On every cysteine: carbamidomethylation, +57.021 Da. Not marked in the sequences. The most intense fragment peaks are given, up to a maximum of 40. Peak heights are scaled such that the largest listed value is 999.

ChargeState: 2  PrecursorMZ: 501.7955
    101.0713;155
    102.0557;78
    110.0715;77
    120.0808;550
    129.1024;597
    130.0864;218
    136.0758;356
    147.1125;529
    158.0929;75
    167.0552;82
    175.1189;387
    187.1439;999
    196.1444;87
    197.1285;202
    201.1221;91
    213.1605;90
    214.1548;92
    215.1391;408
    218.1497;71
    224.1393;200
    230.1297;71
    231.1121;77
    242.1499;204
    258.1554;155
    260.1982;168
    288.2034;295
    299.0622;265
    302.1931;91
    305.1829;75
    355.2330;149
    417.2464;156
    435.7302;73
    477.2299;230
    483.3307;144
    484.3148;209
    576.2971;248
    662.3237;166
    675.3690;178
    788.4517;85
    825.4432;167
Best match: TLIVVGDASK
ID confidence: 0.98
Other contenders: none close
Modifications: none; Chemical formula: C44H79N11O15; Matched intensity: 44%; Backbone bonds with an ion: 6 of 9; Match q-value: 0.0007; Taxon: Phaeodactylum tricornutum; Order not fixed by the main ion series: T1-L2, G6-D7, A8-S9
Marked peaks: {"147.1125": "y1+", "305.1829": "y3+", "477.2299": "y5+", "576.2971": "y6+", "675.3690": "y7+", "788.4517": "y8+", "215.1391": "b2+", "129.1024": "y1-H2O+", "130.0864": "y1-NH3+", "197.1285": "b2-H2O+", "187.1439": "a2+"}

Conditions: Species: Phaeodactylum tricornutum. Conditions of this sample: strain: Pt1 CCMP2561; material: cells; time: 7 days. The protease used was trypsin. Instrument and fragmentation method: Q Exactive HF, HCD.